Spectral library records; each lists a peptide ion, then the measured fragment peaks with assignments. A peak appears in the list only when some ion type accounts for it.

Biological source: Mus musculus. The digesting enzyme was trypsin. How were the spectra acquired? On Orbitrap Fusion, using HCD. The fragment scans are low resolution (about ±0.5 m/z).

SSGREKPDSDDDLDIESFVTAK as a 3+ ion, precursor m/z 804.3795
1238.66: 9 = y11 13C
1237.63: 9 = y11
1123.66: 11 = y10 13C
1122.64: 14 = y10
1097.64: 9 = b20++
1010.57: 26 = y9 13C
1009.57: 48 = y9
997.58: 17 = b18++
894.44: 29 = y8
798.63: 36 = prec-H2O+++
781.47: 35 = y7
759.52: 90 = b14++
701.94: 30 = b13++
652.42: 22 = y6
645.41: 100 = b6 or b12++
587.69: 26 = b11++ or b16+++
565.35: 11 = y5
530.38: 26 = b10++
429.40: 21 = b8++
319.19: 22 = y3
218.20: 10 = y2
201.13: 15 = y2-NH3
175.09: 10 = b2
147.09: 22 = y1 or a2
129.18: 26 = y1-H2O
How sure: confident, 99%

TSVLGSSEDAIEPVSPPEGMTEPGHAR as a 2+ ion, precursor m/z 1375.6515
1690.81: 9 = y16
1561.71: 12 = y15
1366.79: 50 = prec-H2O++
1365.59: 39 = y13
1279.70: 60 = y12 13C
1278.57: 100 = y12
1189.58: 17 = b12
1181.64: 14 = y11
1172.58: 17 = b12-NH3
1060.49: 14 = b11
1042.51: 12 = b11-H2O
956.49: 25 = y9 13C
955.50: 34 = y9
947.45: 24 = b10
876.38: 15 = b9
538.23: 23 = y5 13C
537.33: 63 = y5
440.28: 13 = y4 or b5-H2O
383.10: 11 = y3 or b4-H2O
366.24: 14 = y3-NH3
246.09: 9 = y2
175.11: 15 = y1
How sure: confident, 99%

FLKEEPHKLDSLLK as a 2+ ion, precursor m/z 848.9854
1437.83: 11 = b12
1436.82: 7 = y12
1309.68: 14 = y11 13C
1308.75: 38 = y11
1290.72: 12 = y11-H2O
1238.72: 12 = b10 13C
1237.71: 22 = b10
1180.72: 16 = y10 13C
1179.69: 29 = y10
1162.68: 9 = y10-NH3
1051.72: 36 = y9 13C
1050.68: 100 = y9
1009.60: 17 = b8
816.80: 35 = y7
775.84: 71 = y13++ or b13++
719.20: 97 = y12++
688.52: 14 = y6
648.37: 11 = b5 13C
647.35: 39 = b5
619.35: 8 = a5
575.43: 13 = y5
519.20: 8 = b4 13C
518.37: 28 = b4
500.32: 12 = b4-H2O
461.23: 9 = y4 13C
460.38: 34 = y4
389.27: 10 = b3
373.22: 13 = y3
260.19: 29 = y2
242.23: 11 = y2-H2O
233.17: 25 = a2
147.15: 20 = y1
129.15: 74 = y1-H2O
How sure: confident, 99%